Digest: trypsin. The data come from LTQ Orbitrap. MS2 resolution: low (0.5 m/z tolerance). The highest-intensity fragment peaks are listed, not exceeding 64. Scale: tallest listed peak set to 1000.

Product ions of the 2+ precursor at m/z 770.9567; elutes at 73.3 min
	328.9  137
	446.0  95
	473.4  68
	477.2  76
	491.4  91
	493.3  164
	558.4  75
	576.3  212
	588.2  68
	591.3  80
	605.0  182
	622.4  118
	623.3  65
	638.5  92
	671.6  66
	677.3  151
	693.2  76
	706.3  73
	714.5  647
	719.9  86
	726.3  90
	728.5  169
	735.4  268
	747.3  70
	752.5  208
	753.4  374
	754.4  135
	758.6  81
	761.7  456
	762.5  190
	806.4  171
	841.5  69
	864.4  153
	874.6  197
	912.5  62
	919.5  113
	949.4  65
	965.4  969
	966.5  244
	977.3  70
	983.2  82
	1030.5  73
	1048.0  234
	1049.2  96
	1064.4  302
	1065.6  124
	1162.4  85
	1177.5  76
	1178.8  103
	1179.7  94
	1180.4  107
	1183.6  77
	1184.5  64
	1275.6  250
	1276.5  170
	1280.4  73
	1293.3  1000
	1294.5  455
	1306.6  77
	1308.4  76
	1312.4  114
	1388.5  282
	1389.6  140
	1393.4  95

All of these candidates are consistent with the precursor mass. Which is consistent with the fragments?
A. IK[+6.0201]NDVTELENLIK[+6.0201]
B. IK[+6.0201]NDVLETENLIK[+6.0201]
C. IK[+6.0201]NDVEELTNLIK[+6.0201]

A, sequence IK[+6.0201]NDVTELENLIK[+6.0201]. b and y ions matched in the spectrum: 18 for A, 14 for B and 12 for C.

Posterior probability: 99%
Fragment matches:
477.2 → b4+
493.3 → y4+
558.4 → b5-H2O+
576.3 → b5+
622.4 → y5+
638.5 → b11++ or y11-H2O++
677.3 → b6+
714.5 → y12++
735.4 → y6+
761.7 → precursor-H2O++
806.4 → b7+
864.4 → y7+
919.5 → b8+
965.4 → y8+
966.5 → y8+ iso1
1030.5 → b9-H2O+
1064.4 → y9+
1065.6 → y9+ iso1
1162.4 → b10+
1275.6 → b11+
1276.5 → b11+ iso1
1293.3 → y11+
1294.5 → y11+ iso1
1388.5 → b12+
1389.6 → b12+ iso1